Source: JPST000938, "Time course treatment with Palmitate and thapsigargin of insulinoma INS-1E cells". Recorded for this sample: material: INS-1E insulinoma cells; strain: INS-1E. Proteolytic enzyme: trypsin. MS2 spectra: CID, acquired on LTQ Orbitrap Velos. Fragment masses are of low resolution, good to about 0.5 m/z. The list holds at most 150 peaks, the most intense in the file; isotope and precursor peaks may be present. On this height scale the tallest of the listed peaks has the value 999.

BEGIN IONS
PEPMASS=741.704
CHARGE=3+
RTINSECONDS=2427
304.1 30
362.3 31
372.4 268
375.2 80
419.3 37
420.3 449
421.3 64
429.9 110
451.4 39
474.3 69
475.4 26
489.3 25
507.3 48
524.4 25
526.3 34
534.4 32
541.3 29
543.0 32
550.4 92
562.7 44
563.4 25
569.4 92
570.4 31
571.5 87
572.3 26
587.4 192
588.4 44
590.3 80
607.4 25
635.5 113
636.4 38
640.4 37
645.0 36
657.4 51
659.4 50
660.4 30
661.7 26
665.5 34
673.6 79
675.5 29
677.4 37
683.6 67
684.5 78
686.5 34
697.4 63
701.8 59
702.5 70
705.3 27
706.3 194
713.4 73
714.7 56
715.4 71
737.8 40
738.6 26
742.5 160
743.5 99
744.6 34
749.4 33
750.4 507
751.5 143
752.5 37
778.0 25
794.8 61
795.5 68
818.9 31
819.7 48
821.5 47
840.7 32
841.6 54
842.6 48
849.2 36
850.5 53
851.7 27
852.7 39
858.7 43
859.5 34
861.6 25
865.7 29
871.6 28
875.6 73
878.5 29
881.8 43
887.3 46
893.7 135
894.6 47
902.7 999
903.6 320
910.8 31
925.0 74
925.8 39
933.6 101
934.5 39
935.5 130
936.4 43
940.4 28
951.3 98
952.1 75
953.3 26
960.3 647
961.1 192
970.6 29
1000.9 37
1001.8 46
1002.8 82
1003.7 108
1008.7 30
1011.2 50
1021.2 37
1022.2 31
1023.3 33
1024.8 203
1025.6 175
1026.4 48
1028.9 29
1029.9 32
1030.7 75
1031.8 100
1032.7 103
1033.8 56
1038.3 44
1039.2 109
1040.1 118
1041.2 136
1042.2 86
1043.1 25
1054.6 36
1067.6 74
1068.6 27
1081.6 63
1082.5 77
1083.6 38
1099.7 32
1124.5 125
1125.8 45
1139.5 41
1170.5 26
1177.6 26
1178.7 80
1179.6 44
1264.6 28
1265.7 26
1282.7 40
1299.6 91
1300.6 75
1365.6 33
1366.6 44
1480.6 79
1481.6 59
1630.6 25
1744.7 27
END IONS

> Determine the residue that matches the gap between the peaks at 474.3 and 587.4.
Here the gap is 113.1, a match for leucine or isoleucine (L/I) with its residue mass of 113.1.

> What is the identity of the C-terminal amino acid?
That is arginine (R).

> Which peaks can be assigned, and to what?
ion	m/z
y3 +AER	375.2
y4 +V	474.3
y5 +L	587.4
y6^2+ +R	372.4
y7^2+ +D	429.9
y10^2+ +GPE	571.5
y17^2+	902.7
b1 +(itraq8)-D	420.3
b2 +S	507.3
b3 +Q	635.5
b4 +D	750.4
b5 +A	821.5
b6 +G	878.5
b7 +G	935.5
b8 +F	1082.5
b9 +G	1139.5
b11 +PE	1365.6
b15^2+	925.0
b16^2+ +A	960.3
b17^2+ +E	1024.8
y5-H2O	569.4
y17-H2O^2+	893.7
b2-H2O	489.3
a3	607.4
b1 M+1	421.3
y4 M+1	475.4
y5 M+1	588.4
b3 M+1	636.4
b4 M+1	751.5
b7 M+1	936.4
b8 M+1	1083.6

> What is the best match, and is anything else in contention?
- (itraq8)-DSQDAGGFGPEDRLVAER (99%)

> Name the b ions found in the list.
b1, b2, b3, b4, b5, b6, b7, b8, b9, b11, b15, b16 and b17.

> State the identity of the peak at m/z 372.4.
The peak at m/z 372.4 is y6^2+: the last 6 residues (RLVAER), charge 2+.